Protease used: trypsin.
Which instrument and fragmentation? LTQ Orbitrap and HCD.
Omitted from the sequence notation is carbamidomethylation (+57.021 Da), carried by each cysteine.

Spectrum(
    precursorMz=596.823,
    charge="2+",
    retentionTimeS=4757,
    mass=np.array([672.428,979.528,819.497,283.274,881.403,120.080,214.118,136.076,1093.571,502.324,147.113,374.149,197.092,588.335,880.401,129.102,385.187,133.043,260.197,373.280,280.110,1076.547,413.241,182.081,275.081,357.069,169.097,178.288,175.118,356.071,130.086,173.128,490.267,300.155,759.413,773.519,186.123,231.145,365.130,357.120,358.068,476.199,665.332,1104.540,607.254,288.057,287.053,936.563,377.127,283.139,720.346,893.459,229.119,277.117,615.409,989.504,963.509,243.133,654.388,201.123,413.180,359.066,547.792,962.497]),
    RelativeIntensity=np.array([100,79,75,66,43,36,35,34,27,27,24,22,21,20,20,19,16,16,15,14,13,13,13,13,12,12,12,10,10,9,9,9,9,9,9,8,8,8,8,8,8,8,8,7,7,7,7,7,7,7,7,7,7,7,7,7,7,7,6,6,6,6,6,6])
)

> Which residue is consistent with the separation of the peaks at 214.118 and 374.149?
The spacing of 160.031 matches cysteine (C) with carbamidomethylation, whose residue mass is 160.031.

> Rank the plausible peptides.
VNCFGIELLK
Probability: 99%
Also possible: n/a

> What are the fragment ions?
147.113  y1
260.197  y2
373.280  y3
502.324  y4
615.409  y5
672.428  y6
819.497  y7
979.528  y8
490.267  y8++
1093.571  y9
214.118  b2
374.149  b3
129.102  y1-H2O
130.086  y1-NH3
962.497  y8-NH3
1076.547  y9-NH3
197.092  b2-NH3
357.120  b3-NH3
186.123  a2
243.133  int. IE
275.081  int. NC
300.155  int. GIE
365.130  int. CFG
413.241  int. GIEL
120.080  imm(F)
133.043  imm(C(cam))

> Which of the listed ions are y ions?
y1, y2, y3, y4, y5, y6, y7, y8 and y9.